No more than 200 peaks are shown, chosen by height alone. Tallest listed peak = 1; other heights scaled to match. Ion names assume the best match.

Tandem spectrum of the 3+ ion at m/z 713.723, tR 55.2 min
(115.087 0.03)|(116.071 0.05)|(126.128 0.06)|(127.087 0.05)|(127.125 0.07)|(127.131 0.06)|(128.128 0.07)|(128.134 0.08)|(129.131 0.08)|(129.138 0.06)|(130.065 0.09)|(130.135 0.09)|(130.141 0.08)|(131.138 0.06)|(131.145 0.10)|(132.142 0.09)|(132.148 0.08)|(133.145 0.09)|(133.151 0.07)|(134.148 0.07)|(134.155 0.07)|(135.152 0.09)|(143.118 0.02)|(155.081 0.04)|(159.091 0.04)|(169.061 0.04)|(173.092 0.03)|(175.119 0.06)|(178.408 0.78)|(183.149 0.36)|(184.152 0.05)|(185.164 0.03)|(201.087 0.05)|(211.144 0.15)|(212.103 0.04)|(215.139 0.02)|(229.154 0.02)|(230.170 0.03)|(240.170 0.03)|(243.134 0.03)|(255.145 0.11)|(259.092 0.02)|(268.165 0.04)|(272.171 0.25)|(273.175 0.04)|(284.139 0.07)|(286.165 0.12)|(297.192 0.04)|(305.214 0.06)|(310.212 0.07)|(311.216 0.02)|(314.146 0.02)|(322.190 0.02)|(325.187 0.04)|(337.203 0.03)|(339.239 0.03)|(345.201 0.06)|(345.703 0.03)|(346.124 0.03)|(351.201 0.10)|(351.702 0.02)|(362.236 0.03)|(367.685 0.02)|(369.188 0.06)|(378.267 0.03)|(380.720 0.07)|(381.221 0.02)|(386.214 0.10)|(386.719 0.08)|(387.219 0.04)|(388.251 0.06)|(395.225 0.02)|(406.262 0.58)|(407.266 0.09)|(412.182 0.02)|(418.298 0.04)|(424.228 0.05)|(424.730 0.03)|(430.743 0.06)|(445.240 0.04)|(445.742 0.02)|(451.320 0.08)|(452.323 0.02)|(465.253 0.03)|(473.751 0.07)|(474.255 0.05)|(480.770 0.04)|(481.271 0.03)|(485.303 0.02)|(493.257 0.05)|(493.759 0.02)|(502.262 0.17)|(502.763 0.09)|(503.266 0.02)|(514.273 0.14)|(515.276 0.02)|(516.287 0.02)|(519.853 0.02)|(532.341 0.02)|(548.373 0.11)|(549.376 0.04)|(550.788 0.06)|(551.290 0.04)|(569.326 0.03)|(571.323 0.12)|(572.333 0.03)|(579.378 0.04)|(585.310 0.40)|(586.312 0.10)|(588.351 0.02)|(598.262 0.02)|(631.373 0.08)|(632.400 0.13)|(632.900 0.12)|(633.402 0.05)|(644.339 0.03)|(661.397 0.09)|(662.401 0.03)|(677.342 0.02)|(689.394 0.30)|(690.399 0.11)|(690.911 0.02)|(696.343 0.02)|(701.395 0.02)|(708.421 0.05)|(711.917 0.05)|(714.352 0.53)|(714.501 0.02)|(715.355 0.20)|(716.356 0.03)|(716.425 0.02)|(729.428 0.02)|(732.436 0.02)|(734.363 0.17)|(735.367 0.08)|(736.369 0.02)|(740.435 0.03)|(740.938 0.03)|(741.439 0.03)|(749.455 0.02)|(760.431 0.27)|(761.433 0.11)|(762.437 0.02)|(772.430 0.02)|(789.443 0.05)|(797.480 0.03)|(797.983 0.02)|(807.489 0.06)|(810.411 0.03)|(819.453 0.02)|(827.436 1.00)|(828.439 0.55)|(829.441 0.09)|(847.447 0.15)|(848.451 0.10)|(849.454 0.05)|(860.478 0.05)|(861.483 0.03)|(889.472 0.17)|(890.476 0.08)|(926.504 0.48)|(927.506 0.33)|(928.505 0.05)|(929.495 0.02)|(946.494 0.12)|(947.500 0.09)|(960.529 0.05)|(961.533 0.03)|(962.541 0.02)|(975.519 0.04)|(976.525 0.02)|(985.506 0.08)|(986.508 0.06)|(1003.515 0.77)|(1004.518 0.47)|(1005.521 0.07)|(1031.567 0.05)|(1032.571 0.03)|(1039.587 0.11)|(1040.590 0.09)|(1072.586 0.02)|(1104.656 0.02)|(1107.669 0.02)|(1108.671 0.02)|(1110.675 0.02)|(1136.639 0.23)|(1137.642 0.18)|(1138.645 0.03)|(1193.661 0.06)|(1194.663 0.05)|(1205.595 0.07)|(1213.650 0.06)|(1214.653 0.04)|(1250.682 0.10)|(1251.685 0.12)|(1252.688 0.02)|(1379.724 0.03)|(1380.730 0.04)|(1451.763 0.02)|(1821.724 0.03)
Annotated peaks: 175.119 = y1; 272.171 = y2; 386.214 = y3; 514.273 = y4; 585.310 = y5; 827.436 = y7; 926.504 = y8; 1039.587 = y9; 1136.639 = y10; 1193.661 = y11; 1250.682 = y12; 1379.724 = y13; 406.262 = b1; 689.394 = b3; 760.431 = b4; 889.472 = b5; 946.494 = b6; 1003.515 = b7; 1213.650 = b9; 255.145 = y2-NH3; 369.188 = y3-NH3; 696.343 = y6-H2O; 810.411 = y7-NH3; 485.303 = b2-H2O; 985.506 = b7-H2O; 378.267 = a1; 661.397 = a3; 732.436 = a4; 861.483 = a5; 975.519 = a7; 127.087 = int(GP-CO); 155.081 = int(GP); 173.092 = int(AE-CO); 183.149 = int(PL-CO); 201.087 = int(AE); 211.144 = int(PL); 212.103 = int(NP); 215.139 = int(LE-CO); 243.134 = int(LE); 268.165 = int(GPL); 284.139 = int(PW); 310.212 = int(PLV); 314.146 = int(AQN); 325.187 = int(GGPL); 598.262 = int(PWAEGG); 159.091 = immonium W; 305.214 = whole tag; 126.128 = tag reporter; 127.125 = tag reporter; 127.131 = tag reporter; 128.128 = tag reporter; 128.134 = tag reporter; 129.131 = tag reporter; 129.138 = tag reporter; 130.135 = tag reporter; 130.141 = tag reporter; 131.138 = tag reporter; 131.145 = tag reporter; 132.142 = tag reporter; 132.148 = tag reporter; 133.145 = tag reporter; 133.151 = tag reporter; 134.148 = tag reporter; 134.155 = tag reporter; 135.152 = tag reporter; 184.152 = int(PL-CO) iso1; 273.175 = y2 iso1; 311.216 = int(PLV) iso1; 387.219 = y3 iso1; 407.266 = b1 iso1; 515.276 = y4 iso1; 586.312 = y5 iso1; 662.401 = a3 iso1; 690.399 = b3 iso1; 761.433 = b4 iso1; 762.437 = b4 iso2; 828.439 = y7 iso1; 829.441 = y7 iso2; 890.476 = b5 iso1; 927.506 = y8 iso1; 928.505 = y8 iso2; 947.500 = b6 iso1; 976.525 = a7 iso1; 986.508 = b7-H2O iso1; 1004.518 = b7 iso1; 1005.521 = b7 iso2; 1040.590 = y9 iso1; 1137.642 = y10 iso1; 1138.645 = y10 iso2; 1194.663 = y11 iso1; 1214.653 = b9 iso1; 1251.685 = y12 iso1; 1252.688 = y12 iso2; 1380.730 = y13 iso1
Interpretation: [TMTpro]-TPWAEGGPLVLEAQNPR
Match confidence: very high, 99%
Lower-ranked matches: none in contention
Modifications: a TMTpro tag on the N-terminus | Formula: C90[13C]7H152N24[15N]2O28 | Explained intensity: 65% | Bonds covered: 14 of 16 | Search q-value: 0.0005 | Source protein: MRN complex-interacting protein (MRNIP, Q6NTE8) | Protein's organism: Homo sapiens | Residues whose order the peaks leave open: P2-W3, L11-E12

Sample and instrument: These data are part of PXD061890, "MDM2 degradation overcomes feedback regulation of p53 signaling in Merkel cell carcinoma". Organism: Homo sapiens. The digesting enzyme was trypsin. The spectra come from Orbitrap Fusion Lumos, and fragmentation was by HCD.